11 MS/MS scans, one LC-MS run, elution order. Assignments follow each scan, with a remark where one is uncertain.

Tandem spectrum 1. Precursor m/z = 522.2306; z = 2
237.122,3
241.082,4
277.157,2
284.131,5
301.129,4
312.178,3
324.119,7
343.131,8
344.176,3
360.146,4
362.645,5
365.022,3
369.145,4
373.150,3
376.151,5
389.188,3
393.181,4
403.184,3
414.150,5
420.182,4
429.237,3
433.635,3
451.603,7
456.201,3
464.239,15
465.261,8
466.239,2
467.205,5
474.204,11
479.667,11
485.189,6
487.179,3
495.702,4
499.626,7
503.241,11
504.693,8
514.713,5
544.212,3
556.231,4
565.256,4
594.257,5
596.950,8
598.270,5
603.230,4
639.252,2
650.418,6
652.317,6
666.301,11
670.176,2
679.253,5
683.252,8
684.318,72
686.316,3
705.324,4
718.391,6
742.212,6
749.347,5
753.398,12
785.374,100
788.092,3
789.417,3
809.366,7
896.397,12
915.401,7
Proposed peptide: not identified

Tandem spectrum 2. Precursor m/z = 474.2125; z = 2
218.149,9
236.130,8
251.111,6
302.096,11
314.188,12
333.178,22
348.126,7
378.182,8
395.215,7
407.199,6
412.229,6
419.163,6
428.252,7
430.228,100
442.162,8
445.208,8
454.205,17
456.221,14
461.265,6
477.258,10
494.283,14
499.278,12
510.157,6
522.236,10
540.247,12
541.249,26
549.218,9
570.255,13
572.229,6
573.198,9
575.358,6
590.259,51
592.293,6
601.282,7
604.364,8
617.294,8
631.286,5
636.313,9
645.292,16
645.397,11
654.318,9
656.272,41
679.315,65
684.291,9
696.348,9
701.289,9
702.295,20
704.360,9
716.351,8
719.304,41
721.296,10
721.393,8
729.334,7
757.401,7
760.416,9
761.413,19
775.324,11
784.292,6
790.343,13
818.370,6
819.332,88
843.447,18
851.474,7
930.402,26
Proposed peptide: EVEC(cam)PEGK
Probability: 0.90
Interpreted peaks:
218.149,9 <?>
236.130,8 <?>
251.111,6 <?>
302.096,11 <?>
314.188,12 <?>
333.178,22 <y_3>
348.126,7 <?>
378.182,8 <?>
395.215,7 <?>
407.199,6 <?>
412.229,6 <?>
419.163,6 <?>
428.252,7 <?>
430.228,100 <y_4>
442.162,8 <?>
445.208,8 <?>
454.205,17 <?>
456.221,14 <?>
461.265,6 <?>
477.258,10 <?>
494.283,14 <?>
499.278,12 <?>
510.157,6 <?>
522.236,10 <?>
540.247,12 <?>
541.249,26 <?>
549.218,9 <?>
570.255,13 <?>
572.229,6 <?>
573.198,9 <?>
575.358,6 <?>
590.259,51 <y_5>
592.293,6 <?>
601.282,7 <?>
604.364,8 <?>
617.294,8 <?>
631.286,5 <?>
636.313,9 <?>
645.292,16 <?>
645.397,11 <?>
654.318,9 <?>
656.272,41 <?>
679.315,65 <?>
684.291,9 <?>
696.348,9 <?>
701.289,9 <y_6-18>
702.295,20 <?>
704.360,9 <?>
716.351,8 <?>
719.304,41 <y_6>
721.296,10 <?>
721.393,8 <?>
729.334,7 <?>
757.401,7 <?>
760.416,9 <?>
761.413,19 <?>
775.324,11 <?>
784.292,6 <?>
790.343,13 <?>
818.370,6 <y_7>
819.332,88 <?>
843.447,18 <?>
851.474,7 <?>
930.402,26 <?>

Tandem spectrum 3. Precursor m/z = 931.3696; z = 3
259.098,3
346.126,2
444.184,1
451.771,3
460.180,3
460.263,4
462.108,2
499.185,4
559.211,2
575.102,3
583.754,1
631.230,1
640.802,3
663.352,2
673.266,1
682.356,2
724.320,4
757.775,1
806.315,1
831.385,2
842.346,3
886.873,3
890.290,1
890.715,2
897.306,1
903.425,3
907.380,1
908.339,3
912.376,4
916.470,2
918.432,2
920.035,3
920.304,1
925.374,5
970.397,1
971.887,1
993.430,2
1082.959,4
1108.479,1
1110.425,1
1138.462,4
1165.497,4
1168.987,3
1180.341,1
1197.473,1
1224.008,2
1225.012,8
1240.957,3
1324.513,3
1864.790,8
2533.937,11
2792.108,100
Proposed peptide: not identified

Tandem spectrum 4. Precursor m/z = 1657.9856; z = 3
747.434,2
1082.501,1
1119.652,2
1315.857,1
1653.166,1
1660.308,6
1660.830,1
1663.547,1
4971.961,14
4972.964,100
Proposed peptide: not identified

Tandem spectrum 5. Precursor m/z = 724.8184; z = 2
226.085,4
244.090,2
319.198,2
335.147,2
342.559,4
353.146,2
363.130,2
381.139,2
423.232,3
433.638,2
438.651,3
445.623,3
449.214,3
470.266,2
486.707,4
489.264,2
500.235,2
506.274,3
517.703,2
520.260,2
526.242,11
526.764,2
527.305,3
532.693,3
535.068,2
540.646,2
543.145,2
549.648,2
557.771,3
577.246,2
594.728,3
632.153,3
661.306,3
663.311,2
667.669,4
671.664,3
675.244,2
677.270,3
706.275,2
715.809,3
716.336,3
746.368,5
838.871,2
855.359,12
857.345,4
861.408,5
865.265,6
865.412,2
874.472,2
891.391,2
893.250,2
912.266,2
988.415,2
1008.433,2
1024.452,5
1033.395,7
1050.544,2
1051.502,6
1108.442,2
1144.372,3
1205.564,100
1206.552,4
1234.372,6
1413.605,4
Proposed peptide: no confident match

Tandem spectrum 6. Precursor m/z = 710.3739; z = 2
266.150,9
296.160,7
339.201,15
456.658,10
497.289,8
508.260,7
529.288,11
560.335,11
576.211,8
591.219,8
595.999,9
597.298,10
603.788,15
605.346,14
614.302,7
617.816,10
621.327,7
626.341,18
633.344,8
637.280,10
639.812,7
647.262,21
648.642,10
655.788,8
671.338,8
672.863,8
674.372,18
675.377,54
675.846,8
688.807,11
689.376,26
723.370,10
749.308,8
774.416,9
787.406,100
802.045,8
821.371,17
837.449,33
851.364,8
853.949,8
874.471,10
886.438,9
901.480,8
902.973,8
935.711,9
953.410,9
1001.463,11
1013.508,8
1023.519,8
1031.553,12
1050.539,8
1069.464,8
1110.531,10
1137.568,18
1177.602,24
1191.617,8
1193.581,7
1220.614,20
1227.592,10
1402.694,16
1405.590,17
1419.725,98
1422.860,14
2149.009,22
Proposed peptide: no peptide assigned

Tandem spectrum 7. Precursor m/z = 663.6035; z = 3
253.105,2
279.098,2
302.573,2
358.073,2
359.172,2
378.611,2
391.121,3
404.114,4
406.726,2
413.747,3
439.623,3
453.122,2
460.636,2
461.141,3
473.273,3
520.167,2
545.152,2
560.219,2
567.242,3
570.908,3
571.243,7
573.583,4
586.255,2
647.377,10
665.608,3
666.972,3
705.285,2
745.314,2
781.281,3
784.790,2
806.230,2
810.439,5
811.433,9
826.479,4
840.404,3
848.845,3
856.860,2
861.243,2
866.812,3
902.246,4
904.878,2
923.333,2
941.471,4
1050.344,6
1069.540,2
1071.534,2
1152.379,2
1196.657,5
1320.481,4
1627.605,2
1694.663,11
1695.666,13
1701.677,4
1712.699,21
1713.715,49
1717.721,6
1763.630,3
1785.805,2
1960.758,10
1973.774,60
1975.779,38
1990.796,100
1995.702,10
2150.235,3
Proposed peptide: not identified

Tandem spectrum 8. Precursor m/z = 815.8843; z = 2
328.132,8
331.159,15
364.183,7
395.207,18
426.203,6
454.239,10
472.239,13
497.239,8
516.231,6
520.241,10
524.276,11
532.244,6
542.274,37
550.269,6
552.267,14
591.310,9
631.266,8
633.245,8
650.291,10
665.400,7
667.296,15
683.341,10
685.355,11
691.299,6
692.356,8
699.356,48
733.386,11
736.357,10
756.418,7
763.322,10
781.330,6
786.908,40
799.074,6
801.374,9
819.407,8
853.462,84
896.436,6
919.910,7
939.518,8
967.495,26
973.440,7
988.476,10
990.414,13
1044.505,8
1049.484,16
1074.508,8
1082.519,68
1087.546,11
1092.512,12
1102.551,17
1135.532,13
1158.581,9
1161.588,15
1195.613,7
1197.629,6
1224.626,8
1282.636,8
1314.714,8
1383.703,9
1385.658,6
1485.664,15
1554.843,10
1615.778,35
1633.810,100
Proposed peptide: no peptide assigned

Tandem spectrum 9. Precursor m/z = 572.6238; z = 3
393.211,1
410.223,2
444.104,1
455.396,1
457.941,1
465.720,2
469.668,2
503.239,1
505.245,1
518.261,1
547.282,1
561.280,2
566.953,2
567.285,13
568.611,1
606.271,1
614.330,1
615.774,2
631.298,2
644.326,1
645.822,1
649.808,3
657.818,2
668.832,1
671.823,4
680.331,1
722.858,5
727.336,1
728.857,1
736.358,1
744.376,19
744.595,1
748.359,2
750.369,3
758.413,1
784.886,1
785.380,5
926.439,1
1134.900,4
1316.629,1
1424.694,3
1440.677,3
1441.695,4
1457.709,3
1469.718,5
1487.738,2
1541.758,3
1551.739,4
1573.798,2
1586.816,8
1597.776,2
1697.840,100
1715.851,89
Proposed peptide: unassigned

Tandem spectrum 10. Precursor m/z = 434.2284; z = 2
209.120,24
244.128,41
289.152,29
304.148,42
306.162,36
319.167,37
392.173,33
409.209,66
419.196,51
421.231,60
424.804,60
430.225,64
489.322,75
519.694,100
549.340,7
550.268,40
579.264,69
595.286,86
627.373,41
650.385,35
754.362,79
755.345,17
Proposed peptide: no reliable match

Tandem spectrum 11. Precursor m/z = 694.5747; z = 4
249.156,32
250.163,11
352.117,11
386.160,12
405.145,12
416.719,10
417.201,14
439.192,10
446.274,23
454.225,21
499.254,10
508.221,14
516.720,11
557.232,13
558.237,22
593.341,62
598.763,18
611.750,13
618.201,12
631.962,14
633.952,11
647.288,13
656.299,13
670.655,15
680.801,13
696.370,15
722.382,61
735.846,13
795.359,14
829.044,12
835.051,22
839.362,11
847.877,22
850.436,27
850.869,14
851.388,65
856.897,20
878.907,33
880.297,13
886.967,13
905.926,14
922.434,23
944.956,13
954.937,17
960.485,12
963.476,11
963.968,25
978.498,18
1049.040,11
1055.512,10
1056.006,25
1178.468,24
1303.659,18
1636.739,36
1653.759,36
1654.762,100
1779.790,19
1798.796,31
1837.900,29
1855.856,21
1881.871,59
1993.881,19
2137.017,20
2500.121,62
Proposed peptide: no confident match

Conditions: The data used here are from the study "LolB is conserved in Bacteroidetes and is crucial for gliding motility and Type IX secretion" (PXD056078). The sample is from Flavobacterium johnsoniae. Membranes pelleted by ultracentrifugation, inner membrane solubilized with N-lauroylsarcosine; FASP trypsin digestion; nanoElute2 60 min gradient, C18 25 cm column; timsTOF Pro PASEF; PEAKS label-free quantification. Protein digestion was performed with trypsin. Instrument for these spectra: timsTOF Pro.